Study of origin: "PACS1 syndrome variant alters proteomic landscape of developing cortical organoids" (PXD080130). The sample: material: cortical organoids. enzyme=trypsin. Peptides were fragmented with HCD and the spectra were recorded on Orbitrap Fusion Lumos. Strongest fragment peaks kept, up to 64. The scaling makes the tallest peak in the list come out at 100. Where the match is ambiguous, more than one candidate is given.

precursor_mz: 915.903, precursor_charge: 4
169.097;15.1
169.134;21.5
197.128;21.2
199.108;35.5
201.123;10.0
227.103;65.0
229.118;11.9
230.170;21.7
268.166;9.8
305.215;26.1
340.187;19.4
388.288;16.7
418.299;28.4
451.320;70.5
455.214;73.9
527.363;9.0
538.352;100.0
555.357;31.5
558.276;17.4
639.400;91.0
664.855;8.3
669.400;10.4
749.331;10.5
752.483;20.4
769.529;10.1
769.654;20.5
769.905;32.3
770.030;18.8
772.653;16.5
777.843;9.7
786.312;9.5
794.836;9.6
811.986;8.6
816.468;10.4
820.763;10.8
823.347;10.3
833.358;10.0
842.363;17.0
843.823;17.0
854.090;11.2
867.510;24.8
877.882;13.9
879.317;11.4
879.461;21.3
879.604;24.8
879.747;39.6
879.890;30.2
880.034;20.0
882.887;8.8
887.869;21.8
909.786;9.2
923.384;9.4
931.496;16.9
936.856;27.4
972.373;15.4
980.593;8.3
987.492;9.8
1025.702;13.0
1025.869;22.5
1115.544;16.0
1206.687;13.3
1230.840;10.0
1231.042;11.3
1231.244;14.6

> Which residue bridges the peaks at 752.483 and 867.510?
It works out to 115.027, which fits aspartate (D) (residue mass 115.027).

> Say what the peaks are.
tag ion = 305.22; PEL internal = 340.19; b1 = 418.30; y1 = 451.32; PELD internal = 455.21; a2 = 527.36; y2 = 538.35; b2 = 555.36; b8-H3PO4++ = 558.28; y3 = 639.40; b4 = 669.40; y4 = 752.48; b11-H3PO4++ = 786.31; b5 = 816.47; b12-H3PO4++ = 843.82; y5 = 867.51; b6 = 931.50; b14-H3PO4++ = 936.86; b15-H3PO4++ = 972.37; y6 = 980.59; b8-H3PO4 = 1115.54; y8 = 1206.69

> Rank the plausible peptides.
(tmtpro)-LHGGFDS(ph)DC(cam)S(ph)EDGEALNGEPELDLTSK(tmtpro)
Match probability: 99%

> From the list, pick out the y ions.
y1, y2, y3, y4, y5, y6 and y8.

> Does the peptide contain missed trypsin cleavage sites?
No missed sites.